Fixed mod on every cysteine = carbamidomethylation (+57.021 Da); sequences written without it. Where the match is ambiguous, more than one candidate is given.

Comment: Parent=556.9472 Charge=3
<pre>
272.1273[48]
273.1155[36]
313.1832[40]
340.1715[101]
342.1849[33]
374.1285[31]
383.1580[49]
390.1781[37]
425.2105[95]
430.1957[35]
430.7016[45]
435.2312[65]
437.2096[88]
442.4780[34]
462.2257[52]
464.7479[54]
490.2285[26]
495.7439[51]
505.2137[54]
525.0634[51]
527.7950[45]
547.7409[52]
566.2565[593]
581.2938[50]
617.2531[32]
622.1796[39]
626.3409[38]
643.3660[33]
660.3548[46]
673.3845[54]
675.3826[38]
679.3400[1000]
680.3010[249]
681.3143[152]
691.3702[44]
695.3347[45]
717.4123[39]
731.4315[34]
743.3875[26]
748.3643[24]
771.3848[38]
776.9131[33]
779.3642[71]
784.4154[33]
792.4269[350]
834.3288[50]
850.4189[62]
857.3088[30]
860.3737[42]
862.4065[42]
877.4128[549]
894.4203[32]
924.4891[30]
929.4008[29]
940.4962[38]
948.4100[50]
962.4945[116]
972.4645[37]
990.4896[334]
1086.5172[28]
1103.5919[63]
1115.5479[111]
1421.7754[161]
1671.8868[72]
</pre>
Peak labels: 273.12 = y2-NH3; 340.17 = y5 2+; 390.18 = b3; 430.20 = b7-H2O 2+; 430.70 = b7-NH3 2+; 437.21 = y3; 495.74 = b8 2+; 566.26 = y4; 679.34 = y5; 792.43 = y6; 860.37 = b7-NH3; 877.41 = b7; 962.49 = a8; 972.46 = b8-H2O; 990.49 = b8; 1103.59 = b9
Rank 1: KTCASDK[hydroxyisobutyryl]ILEFDR (prob. 40%)

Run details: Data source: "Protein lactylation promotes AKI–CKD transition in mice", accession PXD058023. The sample was prepared from Mus musculus. Conditions of this sample: material: kidney. Protein digestion was performed with trypsin. Acquisition was done on timsTOF Pro. Fragment peaks have been charge-reduced to 1+ wherever their charge could be determined.